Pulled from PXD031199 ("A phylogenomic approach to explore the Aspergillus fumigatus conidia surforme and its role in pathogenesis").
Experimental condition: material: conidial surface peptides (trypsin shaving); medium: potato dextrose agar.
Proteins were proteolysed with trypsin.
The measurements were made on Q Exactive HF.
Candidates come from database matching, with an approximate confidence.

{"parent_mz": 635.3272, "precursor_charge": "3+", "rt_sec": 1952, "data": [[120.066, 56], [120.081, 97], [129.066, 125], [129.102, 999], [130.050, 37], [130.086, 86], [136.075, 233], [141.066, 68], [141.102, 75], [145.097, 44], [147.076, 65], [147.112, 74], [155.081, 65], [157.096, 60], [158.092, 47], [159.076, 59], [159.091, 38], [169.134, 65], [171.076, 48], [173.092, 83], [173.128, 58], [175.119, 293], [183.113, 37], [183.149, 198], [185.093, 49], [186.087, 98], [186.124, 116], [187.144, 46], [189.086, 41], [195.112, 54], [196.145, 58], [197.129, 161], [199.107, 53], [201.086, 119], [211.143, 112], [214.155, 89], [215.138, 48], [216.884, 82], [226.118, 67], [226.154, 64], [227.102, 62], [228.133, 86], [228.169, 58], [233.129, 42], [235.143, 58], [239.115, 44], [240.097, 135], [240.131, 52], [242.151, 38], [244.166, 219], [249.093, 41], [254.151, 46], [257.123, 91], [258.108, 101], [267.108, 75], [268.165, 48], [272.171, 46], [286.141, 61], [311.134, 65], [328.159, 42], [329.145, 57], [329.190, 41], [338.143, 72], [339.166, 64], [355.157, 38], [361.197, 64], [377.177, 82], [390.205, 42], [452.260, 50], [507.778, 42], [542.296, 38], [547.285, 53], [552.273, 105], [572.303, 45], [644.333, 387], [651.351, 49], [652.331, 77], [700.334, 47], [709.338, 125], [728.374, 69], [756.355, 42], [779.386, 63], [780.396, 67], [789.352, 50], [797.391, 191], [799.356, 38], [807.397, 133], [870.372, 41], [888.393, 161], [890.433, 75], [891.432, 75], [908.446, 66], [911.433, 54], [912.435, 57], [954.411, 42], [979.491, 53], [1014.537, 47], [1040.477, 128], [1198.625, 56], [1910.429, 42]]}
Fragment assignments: 129.10 is y1-H2O, 130.09 is y1-NH3, 147.11 is y1, 214.16 is a2, 226.15 is y2-H2O, 242.15 is b2, 244.17 is y2, 452.26 is y4, 552.27 is b5-H2O, 651.35 is b6-H2O, 652.33 is y6, 780.40 is y7, 890.43 is y8-H2O, 891.43 is y8-NH3, 908.45 is y8, 979.49 is y9
Match: QLAEQVQQAQQAEHAPK (fairly high)
Monoisotopic mass: 1902.9548 Da | Intensity explained: 25% | Bond coverage: 8 of 16 | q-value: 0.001 | Order not shown by the fragments: Q1-L2, A3-Q8, A12-E13, H14-A15